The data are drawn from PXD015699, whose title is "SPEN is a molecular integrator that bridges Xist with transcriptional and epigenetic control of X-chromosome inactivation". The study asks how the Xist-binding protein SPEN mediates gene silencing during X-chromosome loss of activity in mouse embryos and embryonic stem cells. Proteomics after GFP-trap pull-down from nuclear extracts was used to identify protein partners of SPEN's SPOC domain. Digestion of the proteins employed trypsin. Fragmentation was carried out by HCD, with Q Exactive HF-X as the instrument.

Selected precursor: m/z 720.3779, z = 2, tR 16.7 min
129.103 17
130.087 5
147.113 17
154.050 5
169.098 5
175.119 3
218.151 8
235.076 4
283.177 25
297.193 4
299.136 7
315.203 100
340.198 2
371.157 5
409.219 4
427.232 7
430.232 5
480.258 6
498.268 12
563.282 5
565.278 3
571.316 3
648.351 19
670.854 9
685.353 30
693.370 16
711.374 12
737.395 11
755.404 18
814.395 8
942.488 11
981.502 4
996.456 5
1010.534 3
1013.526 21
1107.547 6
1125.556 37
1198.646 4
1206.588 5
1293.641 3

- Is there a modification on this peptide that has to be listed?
  No.

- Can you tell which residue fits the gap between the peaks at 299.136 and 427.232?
  gap=128.096; residue=lysine (K); residue mass=128.095

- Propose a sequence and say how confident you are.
  SGPGKAKEPGTDPAK (0.99)

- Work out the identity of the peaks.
  315.20: y(3)
1125.56: b(12)
685.35: y(7)
283.18: int PGK
1013.53: y(10)
648.35: y(13)(2+)
755.40: b(8)
147.11: y(1)
129.10: y(1)-H2O
498.27: b(6)
711.37: p-H2O(2+)
942.49: y(9)
737.40: b(8)-H2O
218.15: y(2)
814.40: y(8)
299.14: b(4)
427.23: b(5)
1107.55: b(12)-H2O
480.26: b(6)-H2O
169.10: int PA
130.09: y(1)-NH3
563.28: b(12)(2+)
430.23: y(4)
371.16: int PGTD
1198.65: y(12)
409.22: b(5)-H2O
297.19: y(3)-H2O
571.32: y(11)(2+)
1010.53: b(11)
1293.64: b(14)
340.20: int GPGK

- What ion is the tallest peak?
  The peak at m/z 315.203 is the ion y(3), which here means the last 3 residues (PAK), charge 1+.

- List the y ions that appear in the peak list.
  y1, y2, y3, y4, y7, y8, y9, y10, y11, y12 and y13.